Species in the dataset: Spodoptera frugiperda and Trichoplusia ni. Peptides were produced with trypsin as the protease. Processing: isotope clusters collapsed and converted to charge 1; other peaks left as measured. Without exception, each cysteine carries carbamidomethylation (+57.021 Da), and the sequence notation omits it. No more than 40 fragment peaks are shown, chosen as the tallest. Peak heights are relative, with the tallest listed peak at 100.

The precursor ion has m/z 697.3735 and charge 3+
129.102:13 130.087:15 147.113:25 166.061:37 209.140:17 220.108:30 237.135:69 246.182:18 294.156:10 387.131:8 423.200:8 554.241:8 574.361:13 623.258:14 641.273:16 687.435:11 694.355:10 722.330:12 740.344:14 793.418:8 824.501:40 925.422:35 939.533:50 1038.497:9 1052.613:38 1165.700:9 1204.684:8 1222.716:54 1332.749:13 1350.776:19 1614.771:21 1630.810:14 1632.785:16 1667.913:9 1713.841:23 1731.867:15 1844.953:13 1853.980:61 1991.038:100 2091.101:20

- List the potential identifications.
  VHGEMSVQGLIDHLNTLVK
Probability: 0.99

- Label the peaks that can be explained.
  147.113	y1
246.182	y2
574.361	y5
687.435	y6
824.501	y7
939.533	y8
1052.613	y9
1165.700	y10
1222.716	y11
1350.776	y12
1667.913	y15
1853.980	y17
1991.038	y18
237.135	b2
294.156	b3
423.200	b4
554.241	b5
641.273	b6
740.344	b7
925.422	b9
1038.497	b10
1630.810	b15
1731.867	b16
1844.953	b17
129.102	y1-H2O
130.087	y1-NH3
1332.749	y12-H2O
623.258	b6-H2O
722.330	b7-H2O
1713.841	b16-H2O
209.140	a2

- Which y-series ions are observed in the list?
  y1, y2, y5, y6, y7, y8, y9, y10, y11, y12, y15, y17 and y18.

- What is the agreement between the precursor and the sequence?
  The theoretical value, m/z 697.3736, yields a relative error of -0.2 ppm.

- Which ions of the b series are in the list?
  b2, b3, b4, b5, b6, b7, b9, b10, b15, b16 and b17.

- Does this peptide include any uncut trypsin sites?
  No, none.